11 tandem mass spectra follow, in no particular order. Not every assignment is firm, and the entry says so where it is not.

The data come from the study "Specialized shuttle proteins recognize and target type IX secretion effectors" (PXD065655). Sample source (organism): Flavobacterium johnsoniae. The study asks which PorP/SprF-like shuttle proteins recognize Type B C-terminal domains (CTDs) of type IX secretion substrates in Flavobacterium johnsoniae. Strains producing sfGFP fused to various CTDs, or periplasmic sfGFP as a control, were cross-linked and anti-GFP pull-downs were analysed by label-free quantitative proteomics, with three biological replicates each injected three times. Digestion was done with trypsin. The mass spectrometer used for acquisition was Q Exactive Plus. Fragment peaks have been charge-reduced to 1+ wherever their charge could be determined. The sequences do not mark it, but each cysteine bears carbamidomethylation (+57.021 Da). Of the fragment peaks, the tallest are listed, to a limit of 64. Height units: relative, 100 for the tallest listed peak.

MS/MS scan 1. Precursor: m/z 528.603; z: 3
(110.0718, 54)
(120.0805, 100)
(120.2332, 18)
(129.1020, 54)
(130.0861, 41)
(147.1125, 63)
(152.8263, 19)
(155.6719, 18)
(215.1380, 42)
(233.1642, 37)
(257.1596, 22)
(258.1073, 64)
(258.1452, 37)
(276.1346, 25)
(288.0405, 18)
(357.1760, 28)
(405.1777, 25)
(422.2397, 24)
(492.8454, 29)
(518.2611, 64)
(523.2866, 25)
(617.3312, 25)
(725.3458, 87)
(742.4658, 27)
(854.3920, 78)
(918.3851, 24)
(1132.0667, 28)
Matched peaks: 120.0805 F immonium | 129.1020 y1-H2O | 130.0861 y1-NH3 | 147.1125 y1 | 233.1642 a2 | 257.1596 y2-H2O | 258.1073 QE internal | 258.1452 y2-NH3 | 276.1346 FQ internal | 357.1760 QEV internal | 405.1777 FQE internal | 422.2397 y3 | 518.2611 b4 | 523.2866 y4 | 617.3312 b5 | 725.3458 y6 | 854.3920 y7
Sequence: LFQEVLESDTFQK
Match probability: 0.99
Modifications: none; Monoisotopic mass: 1582.7879 Da; Matched intensity: 74%; Cleavages seen: 7 of 12; From protein: Xylan alpha-1,2-glucuronidase (Fjoh_1993, A5FIE2)

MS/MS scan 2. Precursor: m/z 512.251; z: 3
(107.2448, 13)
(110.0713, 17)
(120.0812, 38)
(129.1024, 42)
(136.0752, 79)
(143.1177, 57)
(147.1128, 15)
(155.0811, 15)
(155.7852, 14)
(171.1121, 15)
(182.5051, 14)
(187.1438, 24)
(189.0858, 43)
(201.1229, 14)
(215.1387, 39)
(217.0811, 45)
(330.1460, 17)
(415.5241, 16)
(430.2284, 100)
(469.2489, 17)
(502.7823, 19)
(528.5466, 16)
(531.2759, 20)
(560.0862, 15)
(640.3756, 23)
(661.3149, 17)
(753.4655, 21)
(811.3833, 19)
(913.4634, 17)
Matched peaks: 120.0812 F immonium | 129.1024 y1-H2O | 147.1128 y1 | 189.0858 a2 | 217.0811 b2 | 430.2284 y4 | 531.2759 y5 | 661.3149 b6
Sequence: SEFSPLASNATPEGK
Match probability: 0.90
Modifications: none; Monoisotopic mass: 1533.7311 Da; Matched intensity: 40%; Cleavages seen: 5 of 14

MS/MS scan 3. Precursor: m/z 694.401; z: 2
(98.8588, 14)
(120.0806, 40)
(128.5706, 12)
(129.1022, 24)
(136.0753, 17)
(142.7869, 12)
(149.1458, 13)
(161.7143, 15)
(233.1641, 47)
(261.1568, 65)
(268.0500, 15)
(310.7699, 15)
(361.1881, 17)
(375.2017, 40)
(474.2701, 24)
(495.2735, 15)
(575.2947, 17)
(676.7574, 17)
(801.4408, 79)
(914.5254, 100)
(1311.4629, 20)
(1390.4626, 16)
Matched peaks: 120.0806 F immonium | 129.1022 y1-H2O | 233.1641 a2 | 261.1568 b2 | 361.1881 FNV internal | 375.2017 b3 | 474.2701 b4 | 801.4408 y7 | 914.5254 y8
Sequence: IFNVLGQEILNK
Match probability: 0.90
Modifications: none; Monoisotopic mass: 1386.7871 Da; Matched intensity: 69%; Cleavages seen: 4 of 11; From protein: Secretion system C-terminal sorting domain-containing protein (Fjoh_2150, A5FHZ4)

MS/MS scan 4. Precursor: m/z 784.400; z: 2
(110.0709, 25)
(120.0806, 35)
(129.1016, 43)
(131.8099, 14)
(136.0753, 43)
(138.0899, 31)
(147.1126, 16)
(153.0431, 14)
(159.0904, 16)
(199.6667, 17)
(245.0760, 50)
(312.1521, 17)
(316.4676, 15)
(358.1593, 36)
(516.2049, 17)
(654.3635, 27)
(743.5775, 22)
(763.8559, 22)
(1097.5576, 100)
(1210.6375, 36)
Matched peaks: 110.0709 H immonium | 129.1016 y1-H2O | 147.1126 y1 | 245.0760 b2 | 358.1593 b3 | 654.3635 y6 | 1097.5576 y10 | 1210.6375 y11
Sequence: EDIISNEIGELAHK
Match probability: 0.90
Modifications: none; Monoisotopic mass: 1566.7890 Da; Matched intensity: 56%; Cleavages seen: 5 of 13; From protein: Proline iminopeptidase (SAMN05444388_109127, A0A1M5S570)

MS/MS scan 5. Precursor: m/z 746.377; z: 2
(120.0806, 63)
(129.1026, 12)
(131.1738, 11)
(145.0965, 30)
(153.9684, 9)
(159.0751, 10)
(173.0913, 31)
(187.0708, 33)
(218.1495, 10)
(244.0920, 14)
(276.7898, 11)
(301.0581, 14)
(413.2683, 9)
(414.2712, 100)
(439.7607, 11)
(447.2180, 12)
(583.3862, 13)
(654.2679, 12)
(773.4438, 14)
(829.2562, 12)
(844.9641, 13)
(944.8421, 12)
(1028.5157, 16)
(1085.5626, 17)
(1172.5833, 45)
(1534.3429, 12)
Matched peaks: 120.0806 F immonium | 129.1026 y1-H2O | 145.0965 a2 | 159.0751 GT internal | 173.0913 b2 | 218.1495 y2 | 414.2712 y4 | 1085.5626 y12 | 1172.5833 y13
Sequence: TAFSGGGTGDNIPVAK
Match probability: 0.90
Modifications: none; Monoisotopic mass: 1490.7365 Da; Matched intensity: 58%; Cleavages seen: 5 of 15; From protein: Hypothetical lipoprotein (Fjoh_1407, A5FK33)

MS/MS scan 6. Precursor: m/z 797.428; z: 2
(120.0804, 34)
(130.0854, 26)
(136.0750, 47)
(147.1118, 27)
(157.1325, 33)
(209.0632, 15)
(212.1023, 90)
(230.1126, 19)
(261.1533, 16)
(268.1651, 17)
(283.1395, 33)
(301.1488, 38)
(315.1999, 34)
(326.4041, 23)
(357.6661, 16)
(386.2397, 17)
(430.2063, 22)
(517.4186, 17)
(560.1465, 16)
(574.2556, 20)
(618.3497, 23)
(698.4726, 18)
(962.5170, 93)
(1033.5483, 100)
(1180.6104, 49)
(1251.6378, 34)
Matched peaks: 120.0804 F immonium | 130.0854 y1-NH3 | 147.1118 y1 | 212.1023 b3-H2O | 230.1126 b3 | 618.3497 y6 | 962.5170 y10 | 1033.5483 y11 | 1180.6104 y12 | 1251.6378 y13
Sequence: GTAIAFAGSSISDAVVK
Match probability: 0.90
Modifications: none; Monoisotopic mass: 1592.8410 Da; Matched intensity: 56%; Cleavages seen: 7 of 16; From protein: Alpha-2-macroglobulin family protein (SAMN05444388_103406, A0A1M5LCA2)

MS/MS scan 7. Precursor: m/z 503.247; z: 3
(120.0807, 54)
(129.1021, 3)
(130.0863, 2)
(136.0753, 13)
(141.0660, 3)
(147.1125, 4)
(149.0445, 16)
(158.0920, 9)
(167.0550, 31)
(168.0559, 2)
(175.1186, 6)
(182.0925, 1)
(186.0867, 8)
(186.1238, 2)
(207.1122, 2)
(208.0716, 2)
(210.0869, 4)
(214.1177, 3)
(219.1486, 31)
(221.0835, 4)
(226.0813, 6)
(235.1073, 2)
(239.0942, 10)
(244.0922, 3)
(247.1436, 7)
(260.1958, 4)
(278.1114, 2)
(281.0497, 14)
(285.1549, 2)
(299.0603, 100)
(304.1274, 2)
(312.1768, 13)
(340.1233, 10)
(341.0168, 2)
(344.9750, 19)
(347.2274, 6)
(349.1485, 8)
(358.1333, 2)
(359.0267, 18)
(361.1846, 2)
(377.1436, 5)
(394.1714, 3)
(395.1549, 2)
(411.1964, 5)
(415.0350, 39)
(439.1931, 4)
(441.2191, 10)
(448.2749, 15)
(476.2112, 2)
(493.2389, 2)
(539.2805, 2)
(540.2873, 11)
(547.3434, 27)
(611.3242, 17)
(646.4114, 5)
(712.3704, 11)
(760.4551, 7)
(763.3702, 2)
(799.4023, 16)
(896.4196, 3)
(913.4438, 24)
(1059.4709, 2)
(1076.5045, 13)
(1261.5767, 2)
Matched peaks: 120.0807 F immonium | 136.0753 Y immonium | 158.0920 y1-NH3 | 175.1186 y1 | 219.1486 a2 | 247.1436 b2 | 285.1549 VNA internal | 312.1768 y2 | 349.1485 NAY internal | 361.1846 b3 | 441.2191 y3 | 540.2873 y4 | 611.3242 y5 | 712.3704 y6 | 799.4023 y7 | 896.4196 y8-NH3 | 913.4438 y8 | 1076.5045 y9 | 1261.5767 y11
Sequence: FVNAYNSTAVEHR
Match probability: 0.99
Modifications: none; Monoisotopic mass: 1506.7215 Da; Matched intensity: 38%; Cleavages seen: 11 of 12; From protein: TonB-linked outer membrane protein, SusC/RagA family (SAMN05444388_101374, A0A1M5GE35)

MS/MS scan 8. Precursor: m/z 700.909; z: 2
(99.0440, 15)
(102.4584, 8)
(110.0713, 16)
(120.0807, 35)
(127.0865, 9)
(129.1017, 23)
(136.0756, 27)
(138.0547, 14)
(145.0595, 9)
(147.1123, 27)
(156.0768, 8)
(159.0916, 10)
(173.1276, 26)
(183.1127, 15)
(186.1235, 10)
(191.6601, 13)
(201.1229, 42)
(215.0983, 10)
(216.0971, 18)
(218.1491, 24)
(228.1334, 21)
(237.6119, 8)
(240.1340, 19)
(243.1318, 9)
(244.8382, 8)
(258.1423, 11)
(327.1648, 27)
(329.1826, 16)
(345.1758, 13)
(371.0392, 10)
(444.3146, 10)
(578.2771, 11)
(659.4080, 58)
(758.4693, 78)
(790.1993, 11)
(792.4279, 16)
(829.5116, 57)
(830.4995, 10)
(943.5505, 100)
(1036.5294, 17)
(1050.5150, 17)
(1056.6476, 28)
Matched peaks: 129.1017 y1-H2O | 145.0595 SG internal | 147.1123 y1 | 173.1276 a2 | 183.1127 b2-H2O | 201.1229 b2 | 216.0971 TN internal | 218.1491 y2 | 228.1334 LN internal | 240.1340 b3-H2O | 258.1423 b3 | 327.1648 b4-H2O | 329.1826 TNL internal | 345.1758 b4 | 444.3146 y4 | 659.4080 y6 | 758.4693 y7 | 829.5116 y8 | 943.5505 y9 | 1056.6476 y10
Sequence: ISGSLNAVTNLIAK
Match probability: 0.99
Modifications: none; Monoisotopic mass: 1399.8035 Da; Matched intensity: 68%; Cleavages seen: 10 of 13; From protein: PKD domain containing protein (Fjoh_1123, A5FKW5)

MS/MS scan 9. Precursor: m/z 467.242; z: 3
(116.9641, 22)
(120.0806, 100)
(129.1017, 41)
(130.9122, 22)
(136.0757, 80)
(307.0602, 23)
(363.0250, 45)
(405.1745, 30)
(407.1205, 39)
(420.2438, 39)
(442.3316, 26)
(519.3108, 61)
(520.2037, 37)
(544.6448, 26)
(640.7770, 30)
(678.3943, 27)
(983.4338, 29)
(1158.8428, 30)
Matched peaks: 120.0806 F immonium | 129.1017 y1-H2O | 405.1745 b4 | 407.1205 SGM[Oxidation]D internal | 420.2438 y4 | 519.3108 y5 | 520.2037 b5
Sequence: ISGM[Oxidation]DITFVTTAK
Match probability: 0.90
Modifications: oxidation on M4; Monoisotopic mass: 1398.7065 Da; Matched intensity: 49%; Cleavages seen: 4 of 12; From protein: Large ribosomal subunit protein uL5 (rplE, A5FMY8)

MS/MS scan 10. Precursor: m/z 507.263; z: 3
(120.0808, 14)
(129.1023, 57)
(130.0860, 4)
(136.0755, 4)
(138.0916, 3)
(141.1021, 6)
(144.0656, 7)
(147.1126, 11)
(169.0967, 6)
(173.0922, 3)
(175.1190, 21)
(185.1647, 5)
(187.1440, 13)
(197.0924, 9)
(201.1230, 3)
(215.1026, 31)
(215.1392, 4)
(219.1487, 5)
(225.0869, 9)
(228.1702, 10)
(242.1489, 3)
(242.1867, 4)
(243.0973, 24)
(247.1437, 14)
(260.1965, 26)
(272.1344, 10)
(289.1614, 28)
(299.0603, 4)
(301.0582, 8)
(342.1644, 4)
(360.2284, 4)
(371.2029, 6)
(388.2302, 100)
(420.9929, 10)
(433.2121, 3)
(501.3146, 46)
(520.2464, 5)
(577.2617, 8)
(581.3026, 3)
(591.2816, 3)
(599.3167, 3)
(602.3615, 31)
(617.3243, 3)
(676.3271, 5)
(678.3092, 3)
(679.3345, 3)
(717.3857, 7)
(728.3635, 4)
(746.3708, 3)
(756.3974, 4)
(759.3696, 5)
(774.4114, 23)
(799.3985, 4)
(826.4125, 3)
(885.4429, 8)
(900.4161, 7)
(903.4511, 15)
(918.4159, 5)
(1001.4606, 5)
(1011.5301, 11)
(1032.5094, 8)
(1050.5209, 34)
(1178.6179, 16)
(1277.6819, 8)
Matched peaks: 169.0967 b2-H2O | 175.1190 y1 | 602.3615 y5 | 717.3857 y6 | 900.4161 b8-H2O | 918.4159 b8 | 1032.5094 y8
Sequence: VSLTSWEDVAKER
Match probability: 0.90
Modifications: none; Monoisotopic mass: 1518.7678 Da; Matched intensity: 11%; Cleavages seen: 4 of 12; From protein: DNA ligase (ATP) (SAMN05444388_101150, A0A1M5FX26)

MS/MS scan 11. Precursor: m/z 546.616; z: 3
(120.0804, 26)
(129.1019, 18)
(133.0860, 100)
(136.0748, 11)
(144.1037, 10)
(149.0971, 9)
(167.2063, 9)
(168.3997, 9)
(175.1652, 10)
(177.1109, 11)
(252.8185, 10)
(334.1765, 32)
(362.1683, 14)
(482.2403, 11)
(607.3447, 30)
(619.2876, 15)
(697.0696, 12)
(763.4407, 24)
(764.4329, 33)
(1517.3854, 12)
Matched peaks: 120.0804 F immonium | 129.1019 y1-H2O | 362.1683 VFD internal | 607.3447 y5 | 619.2876 b5 | 763.4407 y7
Sequence: NPM[Oxidation]FLNAAGVFDVVK
Match probability: 0.60
Other candidates: something else (0.40)